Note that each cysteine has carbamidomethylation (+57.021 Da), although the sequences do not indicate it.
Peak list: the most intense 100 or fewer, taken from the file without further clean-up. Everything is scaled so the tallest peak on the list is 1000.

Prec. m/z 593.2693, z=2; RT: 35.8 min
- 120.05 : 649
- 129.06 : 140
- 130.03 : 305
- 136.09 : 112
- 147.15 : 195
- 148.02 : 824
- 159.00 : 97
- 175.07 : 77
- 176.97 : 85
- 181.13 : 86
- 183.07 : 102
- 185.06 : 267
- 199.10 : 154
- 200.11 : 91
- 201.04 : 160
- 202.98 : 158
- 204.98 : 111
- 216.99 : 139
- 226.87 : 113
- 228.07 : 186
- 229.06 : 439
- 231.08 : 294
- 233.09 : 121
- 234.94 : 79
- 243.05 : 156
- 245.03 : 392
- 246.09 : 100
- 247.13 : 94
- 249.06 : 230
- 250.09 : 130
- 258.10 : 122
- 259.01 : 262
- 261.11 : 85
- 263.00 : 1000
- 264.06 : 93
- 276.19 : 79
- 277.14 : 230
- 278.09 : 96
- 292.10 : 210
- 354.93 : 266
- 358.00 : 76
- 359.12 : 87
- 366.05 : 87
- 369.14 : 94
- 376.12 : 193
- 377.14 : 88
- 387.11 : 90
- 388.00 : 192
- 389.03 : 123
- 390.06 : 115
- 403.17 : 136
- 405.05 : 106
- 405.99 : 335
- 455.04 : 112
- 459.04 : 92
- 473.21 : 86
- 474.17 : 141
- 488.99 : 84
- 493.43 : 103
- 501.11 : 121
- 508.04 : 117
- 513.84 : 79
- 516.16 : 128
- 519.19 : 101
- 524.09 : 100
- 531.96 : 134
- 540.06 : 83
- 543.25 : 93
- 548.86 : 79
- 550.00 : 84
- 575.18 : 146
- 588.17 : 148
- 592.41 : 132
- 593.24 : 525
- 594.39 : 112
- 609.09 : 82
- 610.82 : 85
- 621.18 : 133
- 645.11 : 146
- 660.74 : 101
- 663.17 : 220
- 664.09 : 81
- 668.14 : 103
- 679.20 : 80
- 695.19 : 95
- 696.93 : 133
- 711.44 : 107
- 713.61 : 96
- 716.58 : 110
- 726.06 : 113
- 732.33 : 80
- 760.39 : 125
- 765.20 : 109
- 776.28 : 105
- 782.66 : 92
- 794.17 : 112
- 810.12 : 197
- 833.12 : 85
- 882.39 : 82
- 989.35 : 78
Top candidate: EFELSGFLDE
How sure: 99%
Alternatives: nothing close
Mods: none
Chemical formula: C54H76N10O20
Theoretical neutral mass: 1184.5237 Da
Mass error: +0.3 ppm
Intensity explained: 32%
Bond coverage: 7 of 9
Measured neutral mass: 1184.524 Da
Fragment matches: 148.02: y1, 263.00: y2, 376.12: y3, 277.14: b2, 405.99: b3, 519.19: b4, 663.17: b6, 245.03: y2-H2O, 358.00: y3-H2O, 259.01: b2-H2O, 388.00: b3-H2O, 501.11: b4-H2O, 588.17: b5-H2O, 249.06: a2, 120.05: immonium F, 664.09: b6 iso1

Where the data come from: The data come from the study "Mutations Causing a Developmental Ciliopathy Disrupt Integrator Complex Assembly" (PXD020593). Species in the dataset: Drosophila melanogaster and Homo sapiens. Recorded for this sample: strain: S2. Digest: trypsin. MS/MS acquired on Orbitrap Fusion. Low-resolution MS/MS; allow 0.5 m/z on fragment masses.